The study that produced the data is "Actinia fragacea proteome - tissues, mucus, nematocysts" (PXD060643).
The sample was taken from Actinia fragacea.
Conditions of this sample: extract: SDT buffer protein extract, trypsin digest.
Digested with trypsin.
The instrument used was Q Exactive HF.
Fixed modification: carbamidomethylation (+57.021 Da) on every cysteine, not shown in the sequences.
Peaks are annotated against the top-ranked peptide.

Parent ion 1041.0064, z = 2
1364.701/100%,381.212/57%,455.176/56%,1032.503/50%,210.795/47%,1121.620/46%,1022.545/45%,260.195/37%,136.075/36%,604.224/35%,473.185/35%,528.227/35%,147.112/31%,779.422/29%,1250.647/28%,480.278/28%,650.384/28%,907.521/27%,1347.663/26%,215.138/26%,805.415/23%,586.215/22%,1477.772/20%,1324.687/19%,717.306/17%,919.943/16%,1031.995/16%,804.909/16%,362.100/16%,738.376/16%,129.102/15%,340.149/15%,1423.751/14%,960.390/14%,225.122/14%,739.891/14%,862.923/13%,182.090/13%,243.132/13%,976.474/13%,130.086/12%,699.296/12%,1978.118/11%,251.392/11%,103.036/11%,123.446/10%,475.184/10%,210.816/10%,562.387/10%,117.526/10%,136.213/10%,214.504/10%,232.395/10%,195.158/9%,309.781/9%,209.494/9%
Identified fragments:
129.10,y1-H2O
130.09,y1-NH3
136.08,imm. Y
147.11,y1
215.14,a2
225.12,b2-H2O
243.13,b2
260.20,y2
340.15,b3-H2O
362.10,DDM internal
455.18,b4-H2O
473.19,b4
475.18,LDDM internal
480.28,y4
586.22,b5-H2O
604.22,b5
650.38,y6
699.30,b6-H2O
717.31,b6
779.42,y7
804.91,y14^2+
805.42,y14^2+ isotope
907.52,y8
919.94,y16^2+
960.39,b8
976.47,y17^2+
1022.55,y9
1032.00,parent-H2O^2+
1032.50,parent-NH3^2+
1121.62,y10
1250.65,y11
1347.66,y12-NH3
1364.70,y12
1477.77,y13
Rank 1: ELDDMINEVDKEGLGYIK (confident, 99%)
Mods: none | Monoisotopic mass: 2080.0034 Da | Error: -2.5 ppm | Share of listed intensity explained: 72% | Cleavages seen: 14 of 17 | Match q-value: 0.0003